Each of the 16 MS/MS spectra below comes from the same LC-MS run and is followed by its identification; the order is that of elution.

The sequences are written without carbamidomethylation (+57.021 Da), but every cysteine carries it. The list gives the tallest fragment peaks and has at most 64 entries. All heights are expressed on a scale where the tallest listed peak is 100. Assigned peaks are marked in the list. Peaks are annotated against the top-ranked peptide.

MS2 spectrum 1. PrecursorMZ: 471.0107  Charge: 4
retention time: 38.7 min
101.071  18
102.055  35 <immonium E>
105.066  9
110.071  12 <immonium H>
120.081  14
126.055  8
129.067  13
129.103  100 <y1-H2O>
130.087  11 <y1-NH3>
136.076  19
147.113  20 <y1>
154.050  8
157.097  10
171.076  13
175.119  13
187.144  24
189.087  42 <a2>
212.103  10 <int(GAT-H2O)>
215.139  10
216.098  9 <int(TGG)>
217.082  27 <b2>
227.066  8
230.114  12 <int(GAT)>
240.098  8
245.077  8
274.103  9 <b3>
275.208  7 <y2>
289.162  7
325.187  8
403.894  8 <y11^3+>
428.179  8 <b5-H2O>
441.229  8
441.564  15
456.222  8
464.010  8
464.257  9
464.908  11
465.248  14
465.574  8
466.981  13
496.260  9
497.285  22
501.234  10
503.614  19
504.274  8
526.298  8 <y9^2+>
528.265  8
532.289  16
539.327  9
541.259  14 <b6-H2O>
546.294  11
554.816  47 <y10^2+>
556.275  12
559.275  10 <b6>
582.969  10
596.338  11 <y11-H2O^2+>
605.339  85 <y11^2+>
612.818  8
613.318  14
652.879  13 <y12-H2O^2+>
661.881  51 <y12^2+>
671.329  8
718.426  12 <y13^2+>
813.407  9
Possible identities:
  SEGATILTGGSRPEHLKK | almost certain
Chemical formula: C80H137N25O27
Monoisotopic mass: 1880.0116 Da
Cleavages seen: 9 of 17

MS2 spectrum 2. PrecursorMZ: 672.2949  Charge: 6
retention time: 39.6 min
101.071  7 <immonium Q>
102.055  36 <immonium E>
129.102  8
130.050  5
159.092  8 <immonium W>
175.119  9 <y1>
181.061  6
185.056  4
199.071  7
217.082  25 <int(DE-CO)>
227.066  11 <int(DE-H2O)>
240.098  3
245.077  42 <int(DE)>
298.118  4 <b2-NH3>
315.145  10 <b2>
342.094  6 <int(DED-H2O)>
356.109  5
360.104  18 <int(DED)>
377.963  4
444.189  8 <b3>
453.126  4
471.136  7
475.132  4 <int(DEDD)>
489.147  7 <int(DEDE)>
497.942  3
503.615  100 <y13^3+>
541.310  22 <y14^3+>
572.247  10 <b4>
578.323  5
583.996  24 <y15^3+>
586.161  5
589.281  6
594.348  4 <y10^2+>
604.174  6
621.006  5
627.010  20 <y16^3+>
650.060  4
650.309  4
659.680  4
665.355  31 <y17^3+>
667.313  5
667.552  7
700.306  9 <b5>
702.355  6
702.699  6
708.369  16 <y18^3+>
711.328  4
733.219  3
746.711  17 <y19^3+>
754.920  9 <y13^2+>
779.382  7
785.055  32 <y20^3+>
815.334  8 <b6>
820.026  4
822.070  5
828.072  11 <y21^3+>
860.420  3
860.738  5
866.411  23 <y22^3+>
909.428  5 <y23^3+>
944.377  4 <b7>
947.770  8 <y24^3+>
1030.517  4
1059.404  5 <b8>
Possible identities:
  WQEQQDEDEDEDEDDEDEQIPSHPPRRPSHGKR | almost certain
Chemical formula: C164H242N52O68
Monoisotopic mass: 4027.7077 Da
Cleavages seen: 21 of 32

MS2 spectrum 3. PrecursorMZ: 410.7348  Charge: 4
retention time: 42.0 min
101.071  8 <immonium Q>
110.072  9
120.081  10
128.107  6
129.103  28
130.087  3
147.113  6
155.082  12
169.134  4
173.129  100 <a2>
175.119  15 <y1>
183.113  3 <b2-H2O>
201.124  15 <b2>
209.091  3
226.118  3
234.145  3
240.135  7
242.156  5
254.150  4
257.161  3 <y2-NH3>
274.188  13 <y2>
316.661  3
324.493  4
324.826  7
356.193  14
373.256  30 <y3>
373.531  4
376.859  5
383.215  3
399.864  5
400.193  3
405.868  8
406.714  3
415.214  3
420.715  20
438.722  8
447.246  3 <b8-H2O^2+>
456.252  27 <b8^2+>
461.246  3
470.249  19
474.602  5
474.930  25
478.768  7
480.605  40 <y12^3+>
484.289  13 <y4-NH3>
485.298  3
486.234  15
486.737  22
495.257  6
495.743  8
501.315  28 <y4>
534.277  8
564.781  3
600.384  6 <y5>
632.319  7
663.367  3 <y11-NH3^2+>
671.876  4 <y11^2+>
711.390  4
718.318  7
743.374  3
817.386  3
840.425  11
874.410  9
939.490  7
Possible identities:
  SIPVRKDDEVQVVR | almost certain
Chemical formula: C70H122N22O23
Monoisotopic mass: 1638.9053 Da
Cleavages seen: 8 of 13
Likely co-fragmented peptide: GSIPGVTSDHMK, charge 3, m/z 410.21; its peaks: y1 at 147.11 | y3 at 415.21 | y6 at 718.32 | y7 at 817.39 | y8 at 874.41

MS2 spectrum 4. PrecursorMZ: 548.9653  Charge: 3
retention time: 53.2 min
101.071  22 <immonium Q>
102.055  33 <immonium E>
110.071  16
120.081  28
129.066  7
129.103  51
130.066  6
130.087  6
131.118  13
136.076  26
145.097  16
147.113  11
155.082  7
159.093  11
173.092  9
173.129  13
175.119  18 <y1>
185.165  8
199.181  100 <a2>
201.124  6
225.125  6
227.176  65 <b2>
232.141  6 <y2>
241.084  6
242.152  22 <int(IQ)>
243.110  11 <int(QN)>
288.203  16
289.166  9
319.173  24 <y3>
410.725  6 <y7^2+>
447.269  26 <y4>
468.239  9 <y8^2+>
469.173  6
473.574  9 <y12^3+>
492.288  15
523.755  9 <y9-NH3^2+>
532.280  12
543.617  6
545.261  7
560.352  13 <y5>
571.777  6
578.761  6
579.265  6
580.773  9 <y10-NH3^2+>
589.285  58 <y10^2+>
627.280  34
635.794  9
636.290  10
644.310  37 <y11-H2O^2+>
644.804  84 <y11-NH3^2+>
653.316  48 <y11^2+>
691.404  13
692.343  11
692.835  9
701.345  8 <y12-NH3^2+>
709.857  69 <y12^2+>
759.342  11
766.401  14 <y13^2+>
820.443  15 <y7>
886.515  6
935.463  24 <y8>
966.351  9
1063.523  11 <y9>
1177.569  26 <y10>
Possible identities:
  LLIQNQDEMIKSGR | almost certain
Chemical formula: C69H121N21O23S
Monoisotopic mass: 1643.8665 Da
Cleavages seen: 12 of 13

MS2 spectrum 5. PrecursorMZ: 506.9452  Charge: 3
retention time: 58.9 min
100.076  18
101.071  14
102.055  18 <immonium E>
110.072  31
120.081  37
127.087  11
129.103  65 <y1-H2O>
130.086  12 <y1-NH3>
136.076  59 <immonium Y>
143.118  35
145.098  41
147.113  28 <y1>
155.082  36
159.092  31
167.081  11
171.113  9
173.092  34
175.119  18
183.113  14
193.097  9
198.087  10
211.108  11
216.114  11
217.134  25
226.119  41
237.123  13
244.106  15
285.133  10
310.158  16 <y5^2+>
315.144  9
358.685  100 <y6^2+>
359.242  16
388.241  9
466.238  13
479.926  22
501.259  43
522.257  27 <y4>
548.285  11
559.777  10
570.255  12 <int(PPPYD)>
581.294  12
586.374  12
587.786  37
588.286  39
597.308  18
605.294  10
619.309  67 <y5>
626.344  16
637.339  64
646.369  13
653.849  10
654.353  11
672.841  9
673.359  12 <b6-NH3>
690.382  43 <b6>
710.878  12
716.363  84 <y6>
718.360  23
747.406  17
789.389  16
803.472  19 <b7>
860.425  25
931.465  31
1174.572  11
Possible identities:
  LKVYEGIPPPYDK | highly likely
Chemical formula: C73H111N15O20
Monoisotopic mass: 1517.8130 Da
Cleavages seen: 5 of 12
Likely co-fragmented peptide: ATAVGWAAAHFSAEK, charge 3, m/z 506.26; its peaks: b2 at 173.09 | y5 at 581.29 | y7 at 789.39 | y8 at 860.43 | y9 at 931.47 | y11 at 1174.57

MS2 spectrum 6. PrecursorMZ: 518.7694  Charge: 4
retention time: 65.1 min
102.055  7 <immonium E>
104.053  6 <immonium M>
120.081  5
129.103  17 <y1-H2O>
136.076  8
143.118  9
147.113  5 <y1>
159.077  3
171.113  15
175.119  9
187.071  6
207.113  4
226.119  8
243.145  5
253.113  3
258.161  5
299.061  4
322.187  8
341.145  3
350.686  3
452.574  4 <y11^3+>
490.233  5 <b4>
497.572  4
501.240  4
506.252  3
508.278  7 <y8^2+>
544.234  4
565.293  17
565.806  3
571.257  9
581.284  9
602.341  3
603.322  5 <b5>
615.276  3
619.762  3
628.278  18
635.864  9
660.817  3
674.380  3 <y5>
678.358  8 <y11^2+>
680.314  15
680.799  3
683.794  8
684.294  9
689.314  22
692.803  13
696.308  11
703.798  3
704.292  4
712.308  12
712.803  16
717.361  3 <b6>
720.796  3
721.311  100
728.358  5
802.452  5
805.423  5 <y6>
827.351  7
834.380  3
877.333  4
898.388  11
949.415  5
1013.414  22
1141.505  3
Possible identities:
  KTMEINPENPIMEELRK | highly likely
Chemical formula: C88H150N24O29S2
Monoisotopic mass: 2071.0442 Da
Cleavages seen: 7 of 16
Likely co-fragmented peptide: IGENKDAM(ox)DGWFR, charge 3, m/z 518.91; its peaks: b2 at 171.11 | y1 at 175.12 | y2 at 322.19 | y5 at 680.31 | b7 at 728.36 | y6 at 827.35 | y7 at 898.39 | y8 at 1013.41 | y9 at 1141.51

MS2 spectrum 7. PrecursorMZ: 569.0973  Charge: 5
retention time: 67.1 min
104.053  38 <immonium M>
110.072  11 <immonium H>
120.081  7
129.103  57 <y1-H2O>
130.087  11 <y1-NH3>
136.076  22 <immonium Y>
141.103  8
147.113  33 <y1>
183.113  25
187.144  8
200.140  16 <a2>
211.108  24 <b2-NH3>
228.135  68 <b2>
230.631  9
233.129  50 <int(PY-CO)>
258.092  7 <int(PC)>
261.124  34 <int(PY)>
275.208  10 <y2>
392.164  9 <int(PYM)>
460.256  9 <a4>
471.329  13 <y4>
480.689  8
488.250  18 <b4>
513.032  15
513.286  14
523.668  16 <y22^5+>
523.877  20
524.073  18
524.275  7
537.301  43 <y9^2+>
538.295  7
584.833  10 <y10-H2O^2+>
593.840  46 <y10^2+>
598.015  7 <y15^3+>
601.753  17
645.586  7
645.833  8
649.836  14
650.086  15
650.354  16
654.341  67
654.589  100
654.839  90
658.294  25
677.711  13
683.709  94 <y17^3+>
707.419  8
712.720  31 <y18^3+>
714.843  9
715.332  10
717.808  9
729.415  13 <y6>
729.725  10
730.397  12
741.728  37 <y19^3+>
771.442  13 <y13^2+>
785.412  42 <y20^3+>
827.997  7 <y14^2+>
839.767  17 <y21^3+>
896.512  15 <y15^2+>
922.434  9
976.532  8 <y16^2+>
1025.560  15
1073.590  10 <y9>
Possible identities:
  INPYMSSPCHIELILSEKEEPVKK | almost certain
Chemical formula: C126H205N31O39S2
Monoisotopic mass: 2840.4452 Da
Cleavages seen: 16 of 23

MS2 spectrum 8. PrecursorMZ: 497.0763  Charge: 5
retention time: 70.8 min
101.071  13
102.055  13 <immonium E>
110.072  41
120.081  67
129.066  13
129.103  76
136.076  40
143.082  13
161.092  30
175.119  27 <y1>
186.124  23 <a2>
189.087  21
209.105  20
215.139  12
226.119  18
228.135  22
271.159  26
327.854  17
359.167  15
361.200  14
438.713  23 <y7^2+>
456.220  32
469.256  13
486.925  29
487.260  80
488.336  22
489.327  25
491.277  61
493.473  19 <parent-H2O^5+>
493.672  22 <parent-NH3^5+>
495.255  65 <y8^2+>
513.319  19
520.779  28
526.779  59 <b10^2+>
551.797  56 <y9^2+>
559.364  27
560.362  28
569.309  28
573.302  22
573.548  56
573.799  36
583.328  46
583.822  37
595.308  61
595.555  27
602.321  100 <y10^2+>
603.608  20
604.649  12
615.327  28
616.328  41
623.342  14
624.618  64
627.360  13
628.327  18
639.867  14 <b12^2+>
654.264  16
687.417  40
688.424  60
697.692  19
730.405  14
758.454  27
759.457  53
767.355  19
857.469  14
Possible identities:
  NVKGPVREGDILTLLESEREAR | highly likely
Chemical formula: C105H181N33O36
Monoisotopic mass: 2480.3347 Da
Cleavages seen: 6 of 21

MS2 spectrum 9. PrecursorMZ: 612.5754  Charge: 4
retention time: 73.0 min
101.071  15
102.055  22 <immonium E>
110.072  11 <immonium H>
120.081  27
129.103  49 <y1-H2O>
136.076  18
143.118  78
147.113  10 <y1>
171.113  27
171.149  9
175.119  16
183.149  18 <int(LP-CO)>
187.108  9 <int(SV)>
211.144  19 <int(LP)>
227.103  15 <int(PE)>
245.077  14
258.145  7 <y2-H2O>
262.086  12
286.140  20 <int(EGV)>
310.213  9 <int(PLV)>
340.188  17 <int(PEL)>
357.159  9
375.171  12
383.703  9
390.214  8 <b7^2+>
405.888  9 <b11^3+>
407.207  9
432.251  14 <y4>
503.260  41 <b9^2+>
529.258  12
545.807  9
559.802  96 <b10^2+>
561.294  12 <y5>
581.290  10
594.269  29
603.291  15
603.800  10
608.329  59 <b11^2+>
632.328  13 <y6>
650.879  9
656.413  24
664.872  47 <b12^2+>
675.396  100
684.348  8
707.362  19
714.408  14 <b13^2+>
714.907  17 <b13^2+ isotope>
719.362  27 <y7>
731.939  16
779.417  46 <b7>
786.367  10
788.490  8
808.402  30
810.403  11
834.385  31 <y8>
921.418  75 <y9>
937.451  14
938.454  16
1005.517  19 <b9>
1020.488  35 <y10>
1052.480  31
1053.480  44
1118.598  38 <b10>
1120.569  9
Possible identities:
  GHRIESVPELPLVVSDSAEGVEK | almost certain
Chemical formula: C106H175N29O37
Monoisotopic mass: 2446.2704 Da
Cleavages seen: 13 of 22

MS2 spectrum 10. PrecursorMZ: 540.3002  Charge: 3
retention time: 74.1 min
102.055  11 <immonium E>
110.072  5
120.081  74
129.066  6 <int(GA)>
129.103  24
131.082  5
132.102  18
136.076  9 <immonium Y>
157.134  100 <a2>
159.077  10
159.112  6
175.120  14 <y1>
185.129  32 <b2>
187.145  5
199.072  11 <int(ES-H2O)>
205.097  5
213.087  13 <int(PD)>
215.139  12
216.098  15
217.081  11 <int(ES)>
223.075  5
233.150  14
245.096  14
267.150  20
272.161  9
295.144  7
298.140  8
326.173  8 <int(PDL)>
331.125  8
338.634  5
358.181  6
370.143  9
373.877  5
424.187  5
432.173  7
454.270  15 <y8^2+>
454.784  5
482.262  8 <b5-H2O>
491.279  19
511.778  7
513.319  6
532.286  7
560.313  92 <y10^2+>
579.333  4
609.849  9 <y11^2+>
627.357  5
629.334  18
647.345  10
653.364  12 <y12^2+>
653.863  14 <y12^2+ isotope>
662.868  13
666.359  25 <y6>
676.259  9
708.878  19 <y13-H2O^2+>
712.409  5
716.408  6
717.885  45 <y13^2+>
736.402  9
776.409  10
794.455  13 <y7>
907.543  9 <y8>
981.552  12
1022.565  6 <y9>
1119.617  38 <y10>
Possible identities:
  AIESVPDLKSYLGAR | almost certain
Chemical formula: C72H119N19O23
Monoisotopic mass: 1617.8726 Da
Cleavages seen: 9 of 14

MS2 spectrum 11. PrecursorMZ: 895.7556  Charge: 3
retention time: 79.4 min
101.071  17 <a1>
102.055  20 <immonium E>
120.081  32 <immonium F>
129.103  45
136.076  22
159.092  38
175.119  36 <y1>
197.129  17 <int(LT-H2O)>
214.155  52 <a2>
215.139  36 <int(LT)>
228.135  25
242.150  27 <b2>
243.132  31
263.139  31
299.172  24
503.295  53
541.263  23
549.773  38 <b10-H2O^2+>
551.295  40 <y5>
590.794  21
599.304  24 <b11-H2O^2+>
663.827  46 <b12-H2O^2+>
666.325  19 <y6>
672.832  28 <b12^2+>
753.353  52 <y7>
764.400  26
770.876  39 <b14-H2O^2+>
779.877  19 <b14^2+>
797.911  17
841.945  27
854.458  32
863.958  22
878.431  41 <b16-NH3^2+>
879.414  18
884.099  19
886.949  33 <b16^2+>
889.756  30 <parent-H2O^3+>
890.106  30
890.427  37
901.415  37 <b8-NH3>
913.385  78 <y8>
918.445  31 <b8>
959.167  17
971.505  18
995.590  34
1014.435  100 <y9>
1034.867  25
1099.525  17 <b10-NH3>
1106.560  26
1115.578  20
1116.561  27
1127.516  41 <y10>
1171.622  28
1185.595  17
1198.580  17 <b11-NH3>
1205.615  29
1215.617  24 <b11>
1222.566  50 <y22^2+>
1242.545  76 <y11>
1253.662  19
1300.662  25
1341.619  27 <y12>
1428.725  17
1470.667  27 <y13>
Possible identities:
  QIFDSRGNPTVEVDLTCSDGTFAR | almost certain
Chemical formula: C113H177N33O41S
Monoisotopic mass: 2684.2500 Da
Cleavages seen: 12 of 23

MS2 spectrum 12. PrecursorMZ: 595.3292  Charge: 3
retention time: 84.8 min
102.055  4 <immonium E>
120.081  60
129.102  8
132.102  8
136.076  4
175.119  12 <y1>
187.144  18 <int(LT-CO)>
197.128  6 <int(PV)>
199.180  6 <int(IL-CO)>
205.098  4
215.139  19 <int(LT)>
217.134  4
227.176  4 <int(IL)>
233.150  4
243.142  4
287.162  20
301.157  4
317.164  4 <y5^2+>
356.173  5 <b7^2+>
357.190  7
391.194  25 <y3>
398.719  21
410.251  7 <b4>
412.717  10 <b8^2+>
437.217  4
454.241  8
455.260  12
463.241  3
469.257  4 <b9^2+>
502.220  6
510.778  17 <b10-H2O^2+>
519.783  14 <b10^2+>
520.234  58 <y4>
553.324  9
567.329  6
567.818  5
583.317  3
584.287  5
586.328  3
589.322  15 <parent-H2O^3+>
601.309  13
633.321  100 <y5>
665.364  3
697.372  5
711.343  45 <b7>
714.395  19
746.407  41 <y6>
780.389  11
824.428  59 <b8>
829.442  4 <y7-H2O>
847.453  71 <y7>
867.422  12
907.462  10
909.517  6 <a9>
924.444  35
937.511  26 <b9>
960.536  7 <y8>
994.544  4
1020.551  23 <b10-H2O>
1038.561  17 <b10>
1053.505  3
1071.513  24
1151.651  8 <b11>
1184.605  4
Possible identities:
  GPVREGDILTLLESER | highly likely
Chemical formula: C76H130N22O27
Monoisotopic mass: 1782.9476 Da
Cleavages seen: 9 of 15

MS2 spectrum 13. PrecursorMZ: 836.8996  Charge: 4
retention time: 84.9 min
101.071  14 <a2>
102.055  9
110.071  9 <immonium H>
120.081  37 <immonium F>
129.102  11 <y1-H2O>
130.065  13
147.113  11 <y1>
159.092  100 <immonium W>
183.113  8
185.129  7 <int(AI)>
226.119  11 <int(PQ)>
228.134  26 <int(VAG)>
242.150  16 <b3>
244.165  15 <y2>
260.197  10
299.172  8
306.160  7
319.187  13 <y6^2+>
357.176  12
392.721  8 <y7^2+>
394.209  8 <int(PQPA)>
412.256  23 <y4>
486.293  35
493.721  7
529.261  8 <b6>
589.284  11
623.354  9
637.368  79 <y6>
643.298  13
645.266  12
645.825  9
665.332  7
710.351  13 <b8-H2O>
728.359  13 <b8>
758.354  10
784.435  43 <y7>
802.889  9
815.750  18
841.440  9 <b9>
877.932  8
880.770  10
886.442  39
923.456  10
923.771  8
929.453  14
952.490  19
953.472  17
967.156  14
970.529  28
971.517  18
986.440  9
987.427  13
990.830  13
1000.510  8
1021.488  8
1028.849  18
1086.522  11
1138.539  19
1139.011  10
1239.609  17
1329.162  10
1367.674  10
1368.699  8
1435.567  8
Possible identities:
  GAIADTQAIADACSSGHVAGYSGDVWFPQPAPK | highly likely
Chemical formula: C147H218N40O48S
Monoisotopic mass: 3343.5568 Da
Cleavages seen: 9 of 32

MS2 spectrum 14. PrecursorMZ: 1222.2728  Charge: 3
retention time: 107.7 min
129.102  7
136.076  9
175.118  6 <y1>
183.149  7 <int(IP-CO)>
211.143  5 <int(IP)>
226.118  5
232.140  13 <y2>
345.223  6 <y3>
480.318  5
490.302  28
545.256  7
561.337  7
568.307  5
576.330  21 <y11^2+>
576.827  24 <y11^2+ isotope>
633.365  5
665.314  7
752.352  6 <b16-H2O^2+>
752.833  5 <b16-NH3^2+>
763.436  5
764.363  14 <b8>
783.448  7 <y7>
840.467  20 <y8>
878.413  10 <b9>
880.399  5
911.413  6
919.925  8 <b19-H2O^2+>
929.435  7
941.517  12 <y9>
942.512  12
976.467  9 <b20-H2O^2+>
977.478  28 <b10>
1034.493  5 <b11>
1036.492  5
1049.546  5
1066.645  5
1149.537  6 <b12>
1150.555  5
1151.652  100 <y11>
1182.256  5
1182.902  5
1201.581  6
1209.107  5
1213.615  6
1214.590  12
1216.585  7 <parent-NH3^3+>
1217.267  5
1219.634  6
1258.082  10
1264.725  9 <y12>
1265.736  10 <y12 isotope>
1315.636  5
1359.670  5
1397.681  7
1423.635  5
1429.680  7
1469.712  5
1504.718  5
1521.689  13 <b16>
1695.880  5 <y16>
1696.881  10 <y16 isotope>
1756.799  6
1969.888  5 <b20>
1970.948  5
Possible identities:
  HAGDLGNVNVGDDGTVSFTITDSQIPLTGPNNIIGR | highly likely
Chemical formula: C156H250N46O56
Monoisotopic mass: 3663.8129 Da
Cleavages seen: 15 of 35

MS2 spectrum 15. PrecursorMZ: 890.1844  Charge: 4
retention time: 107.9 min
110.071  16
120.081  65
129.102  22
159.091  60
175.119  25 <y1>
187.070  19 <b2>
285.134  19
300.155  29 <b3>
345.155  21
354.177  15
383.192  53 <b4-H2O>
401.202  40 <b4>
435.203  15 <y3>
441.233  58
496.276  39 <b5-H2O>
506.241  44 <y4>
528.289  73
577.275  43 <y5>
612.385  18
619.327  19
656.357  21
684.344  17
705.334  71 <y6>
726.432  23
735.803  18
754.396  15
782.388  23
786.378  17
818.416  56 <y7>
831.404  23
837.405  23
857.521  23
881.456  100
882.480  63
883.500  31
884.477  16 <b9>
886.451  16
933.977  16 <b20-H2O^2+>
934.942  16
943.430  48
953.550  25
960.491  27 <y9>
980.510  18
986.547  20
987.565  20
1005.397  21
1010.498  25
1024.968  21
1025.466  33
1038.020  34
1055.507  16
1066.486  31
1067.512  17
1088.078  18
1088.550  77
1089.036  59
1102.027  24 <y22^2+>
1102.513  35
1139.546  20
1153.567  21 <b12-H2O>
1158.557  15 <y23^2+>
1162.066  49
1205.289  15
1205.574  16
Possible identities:
  DAITIGEALEASAIAGASDKPVDESDAAAIQAAEMR | highly likely
Chemical formula: C148H245N41O58S
Monoisotopic mass: 3556.7203 Da
Cleavages seen: 13 of 35
Likely co-fragmented peptide: GIFGMIYPGCPSTFEEPQQPQQR, charge 3, m/z 889.75; its peaks: y4 at 528.29 | b6 at 619.33 | b7 at 782.39 | y7 at 881.46 | y8 at 1010.50 | y9 at 1139.55

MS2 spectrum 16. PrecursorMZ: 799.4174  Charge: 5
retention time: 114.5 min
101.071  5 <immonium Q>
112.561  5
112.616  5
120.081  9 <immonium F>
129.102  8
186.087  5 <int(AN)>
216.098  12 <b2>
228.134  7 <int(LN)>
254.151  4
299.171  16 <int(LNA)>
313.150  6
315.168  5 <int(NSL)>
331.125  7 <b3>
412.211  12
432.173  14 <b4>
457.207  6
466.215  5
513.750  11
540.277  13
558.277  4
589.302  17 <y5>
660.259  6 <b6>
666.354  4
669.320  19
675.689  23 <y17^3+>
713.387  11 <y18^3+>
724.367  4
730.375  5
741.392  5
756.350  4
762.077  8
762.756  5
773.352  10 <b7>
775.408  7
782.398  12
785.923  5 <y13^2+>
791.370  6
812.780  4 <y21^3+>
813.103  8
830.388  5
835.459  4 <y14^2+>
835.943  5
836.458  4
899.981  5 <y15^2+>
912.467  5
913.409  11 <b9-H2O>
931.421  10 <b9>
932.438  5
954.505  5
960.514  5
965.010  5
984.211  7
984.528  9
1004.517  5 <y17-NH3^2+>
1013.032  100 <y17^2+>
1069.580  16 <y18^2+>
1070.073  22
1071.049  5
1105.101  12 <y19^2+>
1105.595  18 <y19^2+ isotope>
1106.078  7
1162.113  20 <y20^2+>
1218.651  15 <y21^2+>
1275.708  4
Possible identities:
  TNDTPMIGTLAGANSLLNALPEEVIQHTFNLKSQQAR | highly likely
Chemical formula: C172H282N50O57S
Monoisotopic mass: 3992.0426 Da
Cleavages seen: 15 of 36

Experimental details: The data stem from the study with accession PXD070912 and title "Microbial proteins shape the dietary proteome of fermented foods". The sample: material: tempeh; extract: SDS lysate, S-Trap tryptic peptides. The sample was digested using trypsin. Tandem mass spectra were obtained on Orbitrap Exploris 480 by means of HCD fragmentation.